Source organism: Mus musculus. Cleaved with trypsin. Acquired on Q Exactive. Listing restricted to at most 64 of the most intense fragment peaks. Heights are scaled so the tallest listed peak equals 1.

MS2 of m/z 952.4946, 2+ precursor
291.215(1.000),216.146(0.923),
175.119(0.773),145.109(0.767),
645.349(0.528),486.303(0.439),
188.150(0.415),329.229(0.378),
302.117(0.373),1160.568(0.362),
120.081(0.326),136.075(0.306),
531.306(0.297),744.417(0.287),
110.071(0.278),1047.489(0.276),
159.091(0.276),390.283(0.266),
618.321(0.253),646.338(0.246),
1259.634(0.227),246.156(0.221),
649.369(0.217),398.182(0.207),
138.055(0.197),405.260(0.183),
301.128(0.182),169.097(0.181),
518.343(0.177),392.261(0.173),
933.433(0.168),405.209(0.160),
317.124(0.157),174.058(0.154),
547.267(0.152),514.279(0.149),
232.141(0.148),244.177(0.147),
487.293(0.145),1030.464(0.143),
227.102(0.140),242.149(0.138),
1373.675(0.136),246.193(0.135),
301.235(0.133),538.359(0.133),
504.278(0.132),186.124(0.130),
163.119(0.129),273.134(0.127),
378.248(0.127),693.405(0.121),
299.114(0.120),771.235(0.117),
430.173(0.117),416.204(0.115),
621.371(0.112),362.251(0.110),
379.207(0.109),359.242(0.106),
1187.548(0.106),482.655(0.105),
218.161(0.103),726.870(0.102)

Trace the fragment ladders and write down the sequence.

Charge 2+ and m/z 952.4946 put the neutral mass of the precursor at 1902.975 Da.

From a start of water plus a proton (19.018), the y ions read from the C-terminal end:
y1 175.119: +156.101 = R
y3 405.209: +230.090 = a gap (could be E + T, or M + V, in either order)
y4 504.278: +99.069 = V
y5 618.321: +114.043 = N
y7 933.433: +315.112 = a gap (could be E + W, in either order)
y8 1047.489: +114.056 = N
y9 1160.568: +113.079 = L/I
y10 1259.634: +99.066 = V
y11 1373.675: +114.041 = N
Last y -> MH+ (whole peptide): 530.31 = a stretch that the mass alone does not identify

The b series is read from the N-terminus and starts from a proton (1.007):
b1 216.146: +215.139 = A with the terminal +144.10
b2 329.229: +113.083 = L/I
b(n) 531.306: +202.077 = a gap (could be A + M, or D + S, or T + T, in either order)
b(n) 645.349: +114.043 = N
b(n) 744.417: +99.068 = V

That gives (itraq4)-AL[202.077]NVLN[315.112]NV[230.090]R; these steps do not settle the rest. Leu and Ile weigh the same, so both are written L.

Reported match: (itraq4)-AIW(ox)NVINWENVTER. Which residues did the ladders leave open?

202.077 Da is W(ox), whose residues add up to 202.074.
315.112 Da is WE, whose residues add up to 315.122.
230.090 Da is TE, whose residues add up to 230.090.
Whole peptide: calculated 1902.971 Da, measured 1902.975.

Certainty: 0.90
Peak annotations: 145.11 = intact tag, 159.09 = immonium W, 175.12 = y1, 188.15 = a1, 216.15 = b1, 301.24 = a2, 329.23 = b2, 405.21 = y3, 430.17 = internal NWE, 504.28 = y4, 531.31 = b3, 618.32 = y5, 645.35 = b4, 744.42 = b5, 933.43 = y7, 1030.46 = y8-NH3, 1047.49 = y8, 1160.57 = y9, 1259.63 = y10, 1373.68 = y11